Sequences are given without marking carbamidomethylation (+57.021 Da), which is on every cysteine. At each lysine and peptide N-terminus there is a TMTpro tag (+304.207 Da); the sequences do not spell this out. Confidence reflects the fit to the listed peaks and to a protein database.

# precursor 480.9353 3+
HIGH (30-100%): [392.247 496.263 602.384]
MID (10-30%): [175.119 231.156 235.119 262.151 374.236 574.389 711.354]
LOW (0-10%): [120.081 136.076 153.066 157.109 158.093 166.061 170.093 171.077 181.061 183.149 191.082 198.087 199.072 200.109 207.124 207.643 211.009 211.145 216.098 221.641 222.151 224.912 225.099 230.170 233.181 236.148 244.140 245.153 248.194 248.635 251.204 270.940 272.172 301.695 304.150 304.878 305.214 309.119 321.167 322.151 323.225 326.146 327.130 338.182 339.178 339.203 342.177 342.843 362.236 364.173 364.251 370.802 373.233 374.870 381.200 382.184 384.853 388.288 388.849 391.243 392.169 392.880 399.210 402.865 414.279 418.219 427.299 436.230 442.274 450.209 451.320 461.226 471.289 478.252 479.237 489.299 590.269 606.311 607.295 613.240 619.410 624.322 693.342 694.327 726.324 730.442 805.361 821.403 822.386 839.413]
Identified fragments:
y(1) +R: 175.119
y(2) +S: 262.151
y(3) +H: 399.210
y(3)++: 200.109
y(4) +P: 496.263
y(4)++: 248.635
y(5) +Q: 624.322
y(6) +S: 711.354
y(7) +Q: 839.413
b(1) +S: 392.247
b(2) +P: 489.299
b(3) +L: 602.384
b(4) +Q: 730.442
y(1)-H2O: 157.109
y(1)-NH3: 158.093
y(2)-H2O: 244.140
y(3)-H2O: 381.200
y(3)-NH3: 382.184
y(4)-H2O: 478.252
y(4)-NH3: 479.237
y(5)-H2O: 606.311
y(5)-NH3: 607.295
y(5)-NH3++: 304.150
y(6)-H2O: 693.342
y(6)-NH3: 694.327
y(7)-H2O: 821.403
y(7)-NH3: 822.386
b(2)-H2O: 471.289
a(1): 364.251
a(3): 574.389
internal PL-CO: 183.149
internal QS-H2O: 198.087
internal PH-CO: 207.124
internal PL: 211.145
internal QS: 216.098
internal HS: 225.099
internal PH: 235.119
internal PHS: 322.151
internal PLQ: 339.203
internal SQPH: 450.209
intact tag: 305.214
Candidate: SPLQSQPHSR (prob. 0.99)
PTMs: only the fixed ones
Formula: C55[13C]7H102N18[15N]2O19
Calculated mass: 1439.7806 Da
Mass error: +2.4 ppm
Backbone bonds with an ion: 9 of 9
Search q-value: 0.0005
Neutral mass: 1439.784 Da
Order not shown by the fragments: none

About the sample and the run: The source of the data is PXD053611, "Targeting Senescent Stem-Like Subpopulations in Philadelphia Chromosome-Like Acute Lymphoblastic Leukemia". Taxonomy: Mus musculus. Conditions of this sample: run type: fraction series; material: leukemia cells from xenograft; health: CRLF2-rearranged Ph-like B-cell acute lymphoblastic leukemia; treatment: ruxolitinib in vivo; extract: TiO2 phosphopeptide enrichment; mixed channels: ruxolitinib 0, 3, 7, 28, 56 days in two xenograft models; fraction: 10. Cleavage enzyme: trypsin. The instrument in this experiment was Q Exactive HF; ions were fragmented by HCD.